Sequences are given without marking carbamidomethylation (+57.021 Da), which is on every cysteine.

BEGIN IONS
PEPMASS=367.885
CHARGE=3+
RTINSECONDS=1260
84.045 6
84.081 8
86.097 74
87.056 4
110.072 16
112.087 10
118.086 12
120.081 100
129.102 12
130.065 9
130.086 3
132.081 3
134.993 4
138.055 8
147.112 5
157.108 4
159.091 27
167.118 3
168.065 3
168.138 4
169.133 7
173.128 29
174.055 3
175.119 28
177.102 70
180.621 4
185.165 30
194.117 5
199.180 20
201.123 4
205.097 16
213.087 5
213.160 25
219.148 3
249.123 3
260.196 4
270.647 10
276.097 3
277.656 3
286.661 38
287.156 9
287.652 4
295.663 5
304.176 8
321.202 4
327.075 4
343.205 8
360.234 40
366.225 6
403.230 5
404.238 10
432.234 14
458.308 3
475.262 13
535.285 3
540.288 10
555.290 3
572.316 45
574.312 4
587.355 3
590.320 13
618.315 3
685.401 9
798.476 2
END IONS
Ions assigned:
175.119	y1
360.234	y3
180.621	y3++
475.262	y4
572.316	y5
286.661	y5++
685.401	y6
343.205	y6++
798.476	y7
205.097	b2
157.108	y1-H2O
555.290	y5-NH3
277.656	y5-H2O++
177.102	a2
185.165	internal VL-CO
213.087	internal PD
213.160	internal VL
84.081	immonium K-NH3
86.097	immonium L/I
112.087	immonium R-NH3
120.081	immonium F
Sequences that fit:
1) GFVLLPDGKR 0.99
PTMs: none
Explained intensity: 63%
Bond coverage: 7 of 9
Source protein: Pro-epidermal growth factor (EGF, P01133)
Species: Homo sapiens
Neutral mass: 1100.633 Da
Residues the ladder does not order: G1-F2, G8-K9

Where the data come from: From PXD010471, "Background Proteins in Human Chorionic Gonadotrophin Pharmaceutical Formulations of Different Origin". The sample is from Homo sapiens. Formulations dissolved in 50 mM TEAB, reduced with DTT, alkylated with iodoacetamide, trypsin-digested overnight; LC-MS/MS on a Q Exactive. Digest: trypsin. The peptide ions were fragmented by HCD; the mass spectrometer was Q Exactive.